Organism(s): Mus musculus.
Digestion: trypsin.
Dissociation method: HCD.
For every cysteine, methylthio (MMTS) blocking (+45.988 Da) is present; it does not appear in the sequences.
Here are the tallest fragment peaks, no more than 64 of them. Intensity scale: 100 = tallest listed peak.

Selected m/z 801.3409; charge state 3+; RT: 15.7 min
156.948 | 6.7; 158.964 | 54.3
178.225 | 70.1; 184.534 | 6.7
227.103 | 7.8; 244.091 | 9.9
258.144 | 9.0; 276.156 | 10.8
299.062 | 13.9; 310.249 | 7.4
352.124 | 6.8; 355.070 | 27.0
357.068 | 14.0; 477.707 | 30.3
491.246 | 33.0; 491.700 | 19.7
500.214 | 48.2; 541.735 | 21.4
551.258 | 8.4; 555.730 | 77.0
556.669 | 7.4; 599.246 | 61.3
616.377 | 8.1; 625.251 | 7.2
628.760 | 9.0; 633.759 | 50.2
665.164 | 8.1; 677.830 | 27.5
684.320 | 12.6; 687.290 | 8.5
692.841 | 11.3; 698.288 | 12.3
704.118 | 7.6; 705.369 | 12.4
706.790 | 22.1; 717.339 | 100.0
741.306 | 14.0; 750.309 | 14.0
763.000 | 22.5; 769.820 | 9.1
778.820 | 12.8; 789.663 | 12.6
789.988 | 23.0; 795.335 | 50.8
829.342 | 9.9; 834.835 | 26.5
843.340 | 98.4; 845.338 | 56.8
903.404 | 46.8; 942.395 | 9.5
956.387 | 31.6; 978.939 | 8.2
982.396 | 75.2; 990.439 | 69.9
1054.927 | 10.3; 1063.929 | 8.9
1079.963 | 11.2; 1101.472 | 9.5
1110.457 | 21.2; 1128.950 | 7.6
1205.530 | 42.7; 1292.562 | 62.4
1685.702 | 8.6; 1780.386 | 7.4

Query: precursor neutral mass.
2401.001 Da. Working: subtract the proton mass 1.00728 from the m/z, then multiply by 3.

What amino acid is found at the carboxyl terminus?
Lysine (K).

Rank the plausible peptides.
DQSDRQDHQSSQSGEPESQEK, 99%

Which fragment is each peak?
internal-EP at 227.103, b(2) at 244.091, y(2)-H2O at 258.144, y(2) at 276.156, y(4) at 491.246, b(8)^2 at 491.700, b(9)^2 at 555.730, b(10)^2 at 599.246, b(11)-H2O^2 at 633.759, b(12)-NH3^2 at 698.288, b(12)^2 at 706.790, y(6) at 717.339, b(13)-H2O^2 at 741.306, b(13)^2 at 750.309, y(20)^3 at 763.000, b(14)-H2O^2 at 769.820, b(14)^2 at 778.820, precursor-H2O^3 at 795.335, b(15)-NH3^2 at 834.835, b(15)^2 at 843.340, b(7) at 845.338, y(8) at 903.404, b(17)^2 at 956.387, y(17)^2 at 978.939, b(8) at 982.396, y(9) at 990.439, b(19)-H2O^2 at 1054.927, b(19)^2 at 1063.929, y(19)^2 at 1079.963, y(10)-NH3 at 1101.472, b(9) at 1110.457, y(11) at 1205.530, y(12) at 1292.562